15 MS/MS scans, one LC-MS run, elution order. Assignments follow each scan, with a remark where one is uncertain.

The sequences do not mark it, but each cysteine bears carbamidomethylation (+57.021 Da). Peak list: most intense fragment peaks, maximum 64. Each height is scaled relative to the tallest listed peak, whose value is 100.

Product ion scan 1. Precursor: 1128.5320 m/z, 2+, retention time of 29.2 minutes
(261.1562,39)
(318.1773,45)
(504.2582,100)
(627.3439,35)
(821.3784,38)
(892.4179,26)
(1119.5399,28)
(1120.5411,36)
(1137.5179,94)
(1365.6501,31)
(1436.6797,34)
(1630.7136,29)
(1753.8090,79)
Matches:
* LLERDHEEDVQASTEWGNK 0.80
* LLERDHEEDVQSATEWGNK 0.10
Different peptides fit this precursor.
Measured neutral mass: 2255.049 Da
Fragment annotation for the first candidate: y4 504.2582 | b9 1137.5179 | y3 318.1773 | y2 261.1562 | y7 821.3784 | y10 isotope 1120.5411 | b5 627.3439 | y10 1119.5399 | y8 892.4179

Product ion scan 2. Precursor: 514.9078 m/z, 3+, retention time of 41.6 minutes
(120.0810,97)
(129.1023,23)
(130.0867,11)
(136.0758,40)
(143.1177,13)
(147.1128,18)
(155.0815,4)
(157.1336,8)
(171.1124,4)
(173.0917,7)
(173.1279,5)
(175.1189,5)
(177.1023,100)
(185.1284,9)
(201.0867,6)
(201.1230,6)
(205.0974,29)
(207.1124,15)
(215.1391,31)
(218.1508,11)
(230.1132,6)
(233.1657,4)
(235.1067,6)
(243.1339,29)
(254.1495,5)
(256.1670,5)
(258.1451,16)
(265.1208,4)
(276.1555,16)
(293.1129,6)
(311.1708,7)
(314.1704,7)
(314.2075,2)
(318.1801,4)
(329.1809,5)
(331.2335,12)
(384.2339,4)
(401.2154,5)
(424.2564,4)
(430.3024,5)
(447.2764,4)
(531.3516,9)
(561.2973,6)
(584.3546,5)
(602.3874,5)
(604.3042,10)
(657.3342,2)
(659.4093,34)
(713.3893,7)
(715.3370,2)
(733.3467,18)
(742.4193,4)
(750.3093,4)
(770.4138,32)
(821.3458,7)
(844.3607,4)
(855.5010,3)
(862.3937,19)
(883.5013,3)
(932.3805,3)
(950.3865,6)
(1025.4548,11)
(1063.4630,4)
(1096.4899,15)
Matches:
* GFLEAYEEGRDEK 0.99
Bonds covered: 9 of 12
Measured neutral mass: 1541.702 Da
Fragment annotation: a2 177.1023 | imm F 120.0810 | imm Y 136.0758 | int(LE-CO) 215.1391 | b2 205.0974 | int(LE) 243.1339 | y1-H2O 129.1023 | y7 862.3937 | y6 733.3467 | y1 147.1128 | y2-H2O 258.1451 | y2 276.1555 | y9 1096.4899 | int(AY-CO) 207.1124 | y1-NH3 130.0867 | y8 1025.4548 | y5 604.3042 | int(LEA) 314.1704 | int(EA-CO) 173.0917 | int(AY) 235.1067 | int(YE) 293.1129 | int(EA) 201.0867 | b3 318.1801 | int(YE-CO) 265.1208 | y6-H2O 715.3370
Probably co-isolated: LNRVTEGLGATVLAK (3+), giving y2 218.1508 | y3 331.2335 | b3 384.2339 | y4 430.3024 | y5 531.3516 | b5 584.3546 | y6 602.3874 | y7 659.4093 | b6 713.3893 | b7 770.4138 | b8 883.5013

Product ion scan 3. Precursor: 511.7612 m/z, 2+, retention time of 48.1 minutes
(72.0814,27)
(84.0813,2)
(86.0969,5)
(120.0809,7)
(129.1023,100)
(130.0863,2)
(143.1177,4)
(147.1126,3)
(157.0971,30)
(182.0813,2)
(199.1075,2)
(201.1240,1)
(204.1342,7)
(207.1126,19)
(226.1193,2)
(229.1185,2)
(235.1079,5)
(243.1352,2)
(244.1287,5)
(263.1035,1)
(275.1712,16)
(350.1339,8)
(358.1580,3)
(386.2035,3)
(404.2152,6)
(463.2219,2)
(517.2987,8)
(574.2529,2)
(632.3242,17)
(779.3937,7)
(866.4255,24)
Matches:
* GVSFDLEAGK 0.99
Bonds covered: 8 of 9
Measured neutral mass: 1021.508 Da
Fragment annotation: a2 129.1023 | b2 157.0971 | imm V 72.0814 | y8 866.4255 | int(SF-CO) 207.1126 | y6 632.3242 | y3 275.1712 | y5 517.2987 | int(SFD) 350.1339 | imm F 120.0809 | y7 779.3937 | y2 204.1342 | y4 404.2152 | b3 244.1287 | int(SF) 235.1079 | imm L/I 86.0969 | y1 147.1126 | y4-H2O 386.2035 | int(DLE) 358.1580 | b3-H2O 226.1193 | int(DL) 229.1185 | imm K-NH3 84.0813 | int(LE) 243.1352 | int(SFDL) 463.2219 | y1-NH3 130.0863 | int(FD) 263.1035 | int(DL-CO) 201.1240

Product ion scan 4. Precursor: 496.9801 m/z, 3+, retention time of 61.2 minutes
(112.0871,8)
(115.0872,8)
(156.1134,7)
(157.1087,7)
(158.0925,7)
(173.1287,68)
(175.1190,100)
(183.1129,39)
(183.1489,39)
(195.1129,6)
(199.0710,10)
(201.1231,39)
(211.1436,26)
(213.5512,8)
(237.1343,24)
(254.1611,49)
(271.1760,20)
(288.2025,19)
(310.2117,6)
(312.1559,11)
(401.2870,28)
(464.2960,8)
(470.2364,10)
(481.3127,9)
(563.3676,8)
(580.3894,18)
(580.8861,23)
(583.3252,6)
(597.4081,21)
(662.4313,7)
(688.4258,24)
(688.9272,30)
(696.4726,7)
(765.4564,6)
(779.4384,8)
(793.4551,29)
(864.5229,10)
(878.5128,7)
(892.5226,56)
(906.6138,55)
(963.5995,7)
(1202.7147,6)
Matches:
* ISEPRPIVVPILR 0.99
Bonds covered: 9 of 12
Measured neutral mass: 1487.918 Da
Fragment annotation: y1 175.1190 | a2 173.1287 | b8 892.5226 | y8 906.6138 | int(PR) 254.1611 | int(PI-CO) 183.1489 | b2 201.1231 | b2-H2O 183.1129 | y12²⁺ isotope 688.9272 | b7 793.4551 | y3 401.2870 | int(PI) 211.1436 | y12²⁺ 688.4258 | y10²⁺ isotope 580.8861 | y5 597.4081 | y2-NH3 271.1760 | y2 288.2025 | y10²⁺ 580.3894 | b3-H2O 312.1559 | int(SEPR) 470.2364 | y4-NH3 481.3127 | int(PRPIV) 563.3676 | imm R-NH3 112.0871 | int(PRPI) 464.2960 | y1-NH3 158.0925 | y1-H2O 157.1087 | y6 696.4726 | int(PRPIVV) 662.4313 | int(PIV) 310.2117 | a7 765.4564 | b5 583.3252

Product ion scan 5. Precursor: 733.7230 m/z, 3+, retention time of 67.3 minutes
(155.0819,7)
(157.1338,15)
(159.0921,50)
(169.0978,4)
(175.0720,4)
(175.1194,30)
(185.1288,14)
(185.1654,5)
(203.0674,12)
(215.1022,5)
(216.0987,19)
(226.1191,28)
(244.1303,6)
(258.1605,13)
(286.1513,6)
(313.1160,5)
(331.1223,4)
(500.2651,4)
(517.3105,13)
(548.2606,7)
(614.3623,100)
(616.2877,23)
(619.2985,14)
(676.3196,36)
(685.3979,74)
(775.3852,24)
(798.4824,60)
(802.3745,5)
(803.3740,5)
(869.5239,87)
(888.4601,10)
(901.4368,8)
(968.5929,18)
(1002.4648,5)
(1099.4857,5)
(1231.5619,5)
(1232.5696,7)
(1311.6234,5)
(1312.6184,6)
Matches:
* TDKDGVWVDSQVAIAPTLQR 0.90
Bonds covered: 10 of 19
Measured neutral mass: 2198.147 Da
Fragment annotation: y5 614.3623 | y8 869.5239 | y6 685.3979 | y7 798.4824 | imm W 159.0921 | y1 175.1194 | b6 616.2877 | int(SQ) 216.0987 | y9 968.5929 | int(AI-CO) 157.1338 | int(AI) 185.1288 | y4 517.3105 | int(DS) 203.0674 | b8 901.4368 | b11 isotope 1232.5696 | int(DK) 244.1303 | y2-NH3 286.1513 | b12-H2O 1312.6184 | b11 1231.5619 | int(VD) 215.1022 | b7 802.3745 | int(AP) 169.0978 | int(DS-CO) 175.0720

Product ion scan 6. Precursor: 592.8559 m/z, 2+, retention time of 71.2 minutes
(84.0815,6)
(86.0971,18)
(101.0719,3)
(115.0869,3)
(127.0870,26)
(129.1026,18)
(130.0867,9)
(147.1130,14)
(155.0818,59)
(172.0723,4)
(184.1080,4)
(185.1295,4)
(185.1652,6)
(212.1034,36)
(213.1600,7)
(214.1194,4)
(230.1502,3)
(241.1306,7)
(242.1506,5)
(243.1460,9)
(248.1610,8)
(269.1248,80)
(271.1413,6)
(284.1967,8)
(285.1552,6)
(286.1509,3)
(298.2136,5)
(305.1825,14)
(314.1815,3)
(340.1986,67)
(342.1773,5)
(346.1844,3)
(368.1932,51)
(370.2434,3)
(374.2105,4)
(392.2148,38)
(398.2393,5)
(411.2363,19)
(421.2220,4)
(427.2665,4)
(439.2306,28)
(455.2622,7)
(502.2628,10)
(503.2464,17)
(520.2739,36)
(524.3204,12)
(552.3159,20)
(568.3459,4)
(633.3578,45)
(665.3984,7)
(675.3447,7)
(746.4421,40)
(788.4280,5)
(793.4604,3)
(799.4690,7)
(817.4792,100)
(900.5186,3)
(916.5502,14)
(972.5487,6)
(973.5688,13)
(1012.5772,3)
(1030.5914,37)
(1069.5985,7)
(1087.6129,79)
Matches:
* VLALITLDNGR 0.90
Bonds covered: 5 of 10
Measured neutral mass: 1183.697 Da
Fragment annotation: imm L/I 86.0971 | b3 284.1967 | b2 213.1600 | y6 675.3447 | a2 185.1652 | y9 972.5487 | y7 788.4280 | y3 346.1844

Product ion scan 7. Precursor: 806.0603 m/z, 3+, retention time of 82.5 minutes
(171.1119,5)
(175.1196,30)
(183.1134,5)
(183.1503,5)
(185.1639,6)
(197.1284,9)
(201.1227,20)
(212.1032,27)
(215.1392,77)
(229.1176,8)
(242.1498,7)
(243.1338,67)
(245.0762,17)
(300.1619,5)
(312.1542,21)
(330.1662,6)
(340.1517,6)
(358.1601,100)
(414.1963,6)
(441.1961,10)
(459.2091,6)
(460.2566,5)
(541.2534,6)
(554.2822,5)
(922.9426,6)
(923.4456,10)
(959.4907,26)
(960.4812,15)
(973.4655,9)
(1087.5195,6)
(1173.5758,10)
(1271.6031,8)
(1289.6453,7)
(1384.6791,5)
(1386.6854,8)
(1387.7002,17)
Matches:
* IEDLTWEQIDVDAVEAERER 0.90
Bonds covered: 7 of 19
Measured neutral mass: 2415.159 Da
Fragment annotation: b3 358.1601 | a2 215.1392 | b2 243.1338 | y1 175.1196 | y8 959.4907 | int(DL-CO) 201.1227 | int(ED) 245.0762 | y15²⁺ isotope 923.4456 | y10 1173.5758 | y16²⁺ 973.4655 | int(DL) 229.1176 | int(QI) 242.1498 | a3 330.1662 | y15²⁺ 922.9426 | y18²⁺ 1087.5195 | int(EDLT) 459.2091 | b3-H2O 340.1517 | y12-NH3 1384.6791 | b5-H2O 554.2822 | int(AV) 171.1119

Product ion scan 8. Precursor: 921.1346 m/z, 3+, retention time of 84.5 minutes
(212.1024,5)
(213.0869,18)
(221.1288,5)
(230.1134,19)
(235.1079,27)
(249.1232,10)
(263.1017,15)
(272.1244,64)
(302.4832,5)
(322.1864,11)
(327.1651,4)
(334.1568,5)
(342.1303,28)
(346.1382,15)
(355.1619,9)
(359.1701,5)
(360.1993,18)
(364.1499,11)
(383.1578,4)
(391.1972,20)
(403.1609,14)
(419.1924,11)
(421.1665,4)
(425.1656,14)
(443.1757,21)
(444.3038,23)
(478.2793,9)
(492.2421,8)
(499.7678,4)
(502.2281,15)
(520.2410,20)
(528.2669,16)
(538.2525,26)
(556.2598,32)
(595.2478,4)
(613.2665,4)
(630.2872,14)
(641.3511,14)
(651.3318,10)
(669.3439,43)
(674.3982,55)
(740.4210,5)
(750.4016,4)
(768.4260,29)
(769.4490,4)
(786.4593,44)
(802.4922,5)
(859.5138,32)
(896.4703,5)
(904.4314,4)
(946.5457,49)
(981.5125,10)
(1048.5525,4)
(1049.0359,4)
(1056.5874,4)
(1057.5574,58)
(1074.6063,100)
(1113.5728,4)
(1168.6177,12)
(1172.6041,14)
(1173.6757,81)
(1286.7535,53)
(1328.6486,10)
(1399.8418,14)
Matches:
* GVDFTQPTQSNGVFATLPDGVADRLR 0.90
Bonds covered: 7 of 25
Measured neutral mass: 2760.382 Da
Fragment annotation: b3 272.1244 | y20²⁺ 1057.5574 | y7 786.4593 | y3 444.3038 | b5 520.2410 | a4 391.1972 | b5-H2O 502.2281 | int(DFT-H2O) 346.1382 | b6-H2O 630.2872 | int(DFT) 364.1499 | b4 419.1924 | y9-NH3 981.5125 | a5 492.2421 | y20-H2O²⁺ 1048.5525 | int(TQP) 327.1651 | y9²⁺ 499.7678 | y20-NH3²⁺ 1049.0359

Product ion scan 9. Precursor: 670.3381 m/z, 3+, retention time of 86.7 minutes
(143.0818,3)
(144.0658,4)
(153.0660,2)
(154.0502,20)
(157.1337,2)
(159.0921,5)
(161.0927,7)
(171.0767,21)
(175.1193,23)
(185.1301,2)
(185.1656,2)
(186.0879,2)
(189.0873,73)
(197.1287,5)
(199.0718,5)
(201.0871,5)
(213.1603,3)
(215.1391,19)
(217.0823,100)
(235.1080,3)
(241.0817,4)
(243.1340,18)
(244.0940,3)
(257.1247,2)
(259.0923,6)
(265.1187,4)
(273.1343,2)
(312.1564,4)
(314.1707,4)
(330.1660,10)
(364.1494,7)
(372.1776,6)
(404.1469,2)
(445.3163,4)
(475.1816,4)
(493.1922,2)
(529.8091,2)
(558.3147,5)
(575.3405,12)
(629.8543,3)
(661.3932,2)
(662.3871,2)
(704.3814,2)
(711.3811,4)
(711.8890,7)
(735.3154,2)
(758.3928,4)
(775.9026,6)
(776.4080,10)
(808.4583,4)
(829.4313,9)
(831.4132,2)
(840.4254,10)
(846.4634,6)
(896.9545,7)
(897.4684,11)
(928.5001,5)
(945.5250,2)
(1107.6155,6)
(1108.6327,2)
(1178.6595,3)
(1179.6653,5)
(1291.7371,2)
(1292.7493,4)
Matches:
* SEIEEYAELVAAEPFRR 0.99
Bonds covered: 11 of 16
Measured neutral mass: 2007.992 Da
Fragment annotation: b2 217.0823 | a2 189.0873 | y1 175.1193 | int(EI-CO) 215.1391 | int(EI) 243.1340 | y4 575.3405 | y14²⁺ 840.4254 | y13²⁺ isotope 776.4080 | b3 330.1660 | y7-NH3 829.4313 | int(EYA) 364.1494 | y15²⁺ 896.9545 | y12²⁺ isotope 711.8890 | int(EE) 259.0923 | y13²⁺ 775.9026 | y7 846.4634 | int(EIE) 372.1776 | b2-H2O 199.0718 | y4-NH3 558.3147 | y8-NH3 928.5001 | int(AE) 201.0871 | y12²⁺ 711.3811 | int(EE-H2O) 241.0817 | int(AEL) 314.1707 | y6-NH3 758.3928 | b3-H2O 312.1564 | int(YA) 235.1080 | int(LV) 213.1603 | int(AA) 143.0818 | y11²⁺ 629.8543 | y14-H2O²⁺ 831.4132 | int(LV-CO) 185.1656 | y8 945.5250 | int(EEYA) 493.1922 | y9²⁺ 529.8091 | y5 704.3814

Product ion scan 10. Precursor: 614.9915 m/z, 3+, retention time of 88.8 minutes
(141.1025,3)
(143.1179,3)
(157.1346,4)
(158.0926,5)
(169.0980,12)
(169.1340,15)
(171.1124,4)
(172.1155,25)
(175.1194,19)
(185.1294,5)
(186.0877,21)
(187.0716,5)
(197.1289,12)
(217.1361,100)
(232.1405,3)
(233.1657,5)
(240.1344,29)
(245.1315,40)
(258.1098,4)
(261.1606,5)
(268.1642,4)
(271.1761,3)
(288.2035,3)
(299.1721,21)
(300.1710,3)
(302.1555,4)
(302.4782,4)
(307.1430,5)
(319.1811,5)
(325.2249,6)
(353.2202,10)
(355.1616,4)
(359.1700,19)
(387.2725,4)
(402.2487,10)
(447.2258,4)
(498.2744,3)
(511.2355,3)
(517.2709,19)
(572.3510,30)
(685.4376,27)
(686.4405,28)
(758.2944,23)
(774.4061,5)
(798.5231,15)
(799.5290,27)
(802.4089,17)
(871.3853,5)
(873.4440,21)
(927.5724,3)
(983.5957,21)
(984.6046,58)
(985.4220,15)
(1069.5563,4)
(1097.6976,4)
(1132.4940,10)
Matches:
* FLAEELAPVAGEVDAVGR 0.90
Bonds covered: 8 of 17
Measured neutral mass: 1841.953 Da
Fragment annotation: y9 873.4440 | y5 517.2709 | y1 175.1194 | y8 802.4089 | y4 402.2487 | a2 233.1657 | y1-NH3 158.0926 | b2 261.1606 | b7 774.4061 | y11 1069.5563 | y2 232.1405
Probably co-isolated: MLGQLLGQVLR (2+), giving b2 245.1315 | y2 288.2035 | b3 302.1555 | y3 387.2725 | y5 572.3510 | y6 685.4376 | y7 798.5231 | y9 983.5957

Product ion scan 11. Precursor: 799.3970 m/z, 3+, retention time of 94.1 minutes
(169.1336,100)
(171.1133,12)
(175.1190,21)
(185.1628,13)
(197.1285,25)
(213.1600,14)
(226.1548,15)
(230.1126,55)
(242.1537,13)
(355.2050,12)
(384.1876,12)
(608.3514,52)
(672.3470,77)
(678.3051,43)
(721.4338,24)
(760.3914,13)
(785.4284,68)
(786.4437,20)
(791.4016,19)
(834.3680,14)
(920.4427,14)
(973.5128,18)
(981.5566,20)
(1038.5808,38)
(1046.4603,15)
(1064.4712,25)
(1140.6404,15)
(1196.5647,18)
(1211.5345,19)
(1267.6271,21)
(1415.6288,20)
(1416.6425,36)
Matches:
* EGSYFHLTEFFGPVLGIM(ox)HAK 0.90
Bonds covered: 8 of 20
Measured neutral mass: 2395.169 Da
Fragment annotation: y6 672.3470 | y7 785.4284 | y6-CH4SO 608.3514 | y10 1038.5808 | b9 1064.4712 | y7-CH4SO 721.4338 | y9 981.5566 | b12 1415.6288 | b10 1211.5345 | b9-H2O 1046.4603 | b7 834.3680 | y3 355.2050

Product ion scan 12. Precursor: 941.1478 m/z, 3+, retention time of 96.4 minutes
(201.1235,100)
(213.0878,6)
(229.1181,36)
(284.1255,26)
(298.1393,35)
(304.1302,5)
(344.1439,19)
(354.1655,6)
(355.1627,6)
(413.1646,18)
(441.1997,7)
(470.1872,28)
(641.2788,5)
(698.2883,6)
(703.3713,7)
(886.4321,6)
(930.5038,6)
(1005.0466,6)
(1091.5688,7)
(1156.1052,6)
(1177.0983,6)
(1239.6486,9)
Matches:
* DIDPAEGDLLAEAGVTVLRPAESTPER 0.90
Bonds covered: 7 of 26
Measured neutral mass: 2820.422 Da
Fragment annotation: a2 201.1235 | b2 229.1181 | int(PAE) 298.1393 | int(PAEGD) 470.1872 | int(DPA) 284.1255 | b3 344.1439 | int(DPAE) 413.1646 | y24²⁺ 1239.6486 | b4 441.1997 | int(PAEG) 355.1627 | int(DP) 213.0878 | y8 886.4321 | y19²⁺ 1005.0466 | b7 698.2883 | b6 641.2788

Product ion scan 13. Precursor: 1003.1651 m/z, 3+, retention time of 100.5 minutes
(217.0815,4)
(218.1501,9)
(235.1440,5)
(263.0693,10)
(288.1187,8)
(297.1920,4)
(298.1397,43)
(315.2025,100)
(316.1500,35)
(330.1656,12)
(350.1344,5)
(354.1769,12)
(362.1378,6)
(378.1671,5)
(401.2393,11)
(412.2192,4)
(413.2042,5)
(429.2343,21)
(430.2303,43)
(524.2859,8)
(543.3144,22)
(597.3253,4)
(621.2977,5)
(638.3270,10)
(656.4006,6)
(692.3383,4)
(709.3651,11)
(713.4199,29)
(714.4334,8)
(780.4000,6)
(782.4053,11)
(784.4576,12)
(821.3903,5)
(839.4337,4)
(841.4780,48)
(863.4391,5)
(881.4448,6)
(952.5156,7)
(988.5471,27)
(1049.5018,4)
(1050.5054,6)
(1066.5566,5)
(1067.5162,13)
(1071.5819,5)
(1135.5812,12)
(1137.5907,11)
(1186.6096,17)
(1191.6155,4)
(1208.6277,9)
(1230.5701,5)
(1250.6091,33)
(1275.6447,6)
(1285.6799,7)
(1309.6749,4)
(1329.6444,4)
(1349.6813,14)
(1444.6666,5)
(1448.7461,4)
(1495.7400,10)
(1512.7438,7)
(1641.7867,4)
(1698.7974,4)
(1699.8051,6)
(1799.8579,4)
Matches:
* VSELPAGQGLNAATGEYVDM(ox)FGAGIIDPAK 0.99
Bonds covered: 24 of 29
Measured neutral mass: 3006.473 Da
Fragment annotation: y3 315.2025 | y9 841.4780 | b3-H2O 298.1397 | y4 430.2303 | b3 316.1500 | y12 1250.6091 | y7 713.4199 | y10 988.5471 | y5 543.3144 | b4 429.2343 | y12-CH4SO 1186.6096 | y13 1349.6813 | int(PAGQ) 354.1769 | y8 784.4576 | int(SEL) 330.1656 | y11 1135.5812 | a4 401.2393 | b8 782.4053 | b12 1137.5907 | b16 1495.7400 | int(DM(ox)) 263.0693 | b13 1208.6277 | y2 218.1501 | int(TGE) 288.1187 | int(PAGQGL) 524.2859 | b10 952.5156 | y13-CH4SO 1285.6799 | y14 1512.7438 | y6 656.4006 | y16 isotope 1699.8051 | int(VDM(ox)) 362.1378 | b11 1066.5566 | y11-CH4SO 1071.5819 | int(YVD) 378.1671 | y15²⁺ 821.3903 | y4-NH3 413.2042 | int(GEY) 350.1344 | b9 839.4337 | b6 597.3253 | y4-H2O 412.2192 | int(SE) 217.0815 | b14 1309.6749 | y15 1641.7867 | y17 1799.8579 | y14-CH4SO 1448.7461 | y3-H2O 297.1920 | y16 1698.7974

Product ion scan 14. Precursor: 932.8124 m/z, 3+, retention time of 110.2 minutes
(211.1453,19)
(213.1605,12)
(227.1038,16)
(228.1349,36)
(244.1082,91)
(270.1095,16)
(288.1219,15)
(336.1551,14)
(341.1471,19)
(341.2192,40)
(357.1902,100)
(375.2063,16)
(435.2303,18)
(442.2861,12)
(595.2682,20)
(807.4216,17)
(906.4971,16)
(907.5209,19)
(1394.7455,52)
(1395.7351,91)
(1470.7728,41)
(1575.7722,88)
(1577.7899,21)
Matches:
* GETAYVLLNLFPYNSGHLLVCPYR 0.60
Measured neutral mass: 2795.415 Da
Fragment annotation: y13 1575.7722 | int(LLN) 341.2192 | b14-H2O 1577.7899 | y4 595.2682 | b4-H2O 341.1471 | y3 435.2303 | y6 807.4216 | int(NLF) 375.2063 | b3-H2O 270.1095 | b3 288.1219 | int(TAY) 336.1551

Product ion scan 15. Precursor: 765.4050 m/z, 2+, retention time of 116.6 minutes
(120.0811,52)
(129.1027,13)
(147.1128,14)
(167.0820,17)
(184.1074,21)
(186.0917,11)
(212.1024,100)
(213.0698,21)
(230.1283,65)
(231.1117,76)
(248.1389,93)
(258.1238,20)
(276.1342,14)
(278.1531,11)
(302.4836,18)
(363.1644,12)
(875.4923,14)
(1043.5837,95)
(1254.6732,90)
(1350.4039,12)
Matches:
* QFPNPAELLELMK 0.90
Bonds covered: 5 of 12
Measured neutral mass: 1528.795 Da
Fragment annotation: int(PN) 212.1024 | y9 1043.5837 | a2 248.1389 | y11 1254.6732 | imm F 120.0811 | int(PN-CO) 184.1074 | b2-H2O 258.1238 | y1 147.1128 | y7 875.4923 | b2 276.1342 | y1-H2O 129.1027 | y2 278.1531

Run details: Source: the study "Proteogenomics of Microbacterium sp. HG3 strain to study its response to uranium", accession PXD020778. Origin (species): Microbacterium sp. Sample conditions: strain: HG3. Proteins were proteolysed with trypsin. The data come from Q Exactive HF.